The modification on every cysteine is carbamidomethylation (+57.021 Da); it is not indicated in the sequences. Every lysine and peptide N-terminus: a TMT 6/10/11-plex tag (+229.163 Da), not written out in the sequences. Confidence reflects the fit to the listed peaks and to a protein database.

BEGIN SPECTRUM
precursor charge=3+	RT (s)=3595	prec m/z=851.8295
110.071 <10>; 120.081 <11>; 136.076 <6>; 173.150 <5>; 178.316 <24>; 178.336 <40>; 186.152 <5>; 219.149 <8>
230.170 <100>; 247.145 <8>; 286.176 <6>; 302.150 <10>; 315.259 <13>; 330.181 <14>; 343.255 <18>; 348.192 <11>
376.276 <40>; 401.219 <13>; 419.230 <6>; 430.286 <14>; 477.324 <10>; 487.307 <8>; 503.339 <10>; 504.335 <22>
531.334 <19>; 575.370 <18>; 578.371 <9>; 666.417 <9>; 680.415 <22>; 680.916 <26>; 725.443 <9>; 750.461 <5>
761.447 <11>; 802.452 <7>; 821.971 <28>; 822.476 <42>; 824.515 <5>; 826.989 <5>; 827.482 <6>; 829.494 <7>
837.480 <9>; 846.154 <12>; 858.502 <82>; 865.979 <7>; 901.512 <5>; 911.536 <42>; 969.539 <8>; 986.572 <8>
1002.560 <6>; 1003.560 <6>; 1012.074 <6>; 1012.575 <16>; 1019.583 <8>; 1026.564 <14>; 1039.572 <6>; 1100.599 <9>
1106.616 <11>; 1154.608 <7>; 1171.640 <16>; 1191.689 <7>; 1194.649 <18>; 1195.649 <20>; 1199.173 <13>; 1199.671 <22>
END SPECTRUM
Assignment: LSTPSSVTKPAN[+0.9840]SVFTTK, probability 0.99
PTMs: deamidation on N12
Calculated monoisotopic mass: 2552.4670 Da
Precursor error: -0.1 ppm
Bond coverage: 14 of 17
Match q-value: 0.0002
Source protein: Zinc finger CCCH-type antiviral protein 1 (ZC3HAV1, Q7Z2W4)
Protein positions: 589-606
Precursor neutral mass: 2552.467 Da
Order taken from the database: P4-S6, P10-A11
Fragment matches:
120.081 Imm-F
230.170 tag ion
315.259 a1
330.181 internal VFT-H2O
343.255 b1
348.192 internal VFT
376.276 y1
430.286 b2
477.324 y2
503.339 a3
531.334 b3
578.371 y3
680.415 b9(2+)
680.916 b9(2+)+i
725.443 y4
802.452 b6
821.971 b12(2+)
822.476 b12(2+)+i
824.515 y5
826.989 y11(2+)
829.494 internal PSSVTK
846.154 p-NH3(3+)
901.512 b7
911.536 y6
1002.560 b8
1003.560 y15-NH3(2+)
1012.074 y15(2+)
1026.564 y7
1194.649 y9
1195.649 y9+i

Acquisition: The biological source of the sample is Homo sapiens. Sample details: material: cultured cells. The proteins were cleaved with trypsin. Instrument: Orbitrap Fusion Lumos; fragmentation: HCD.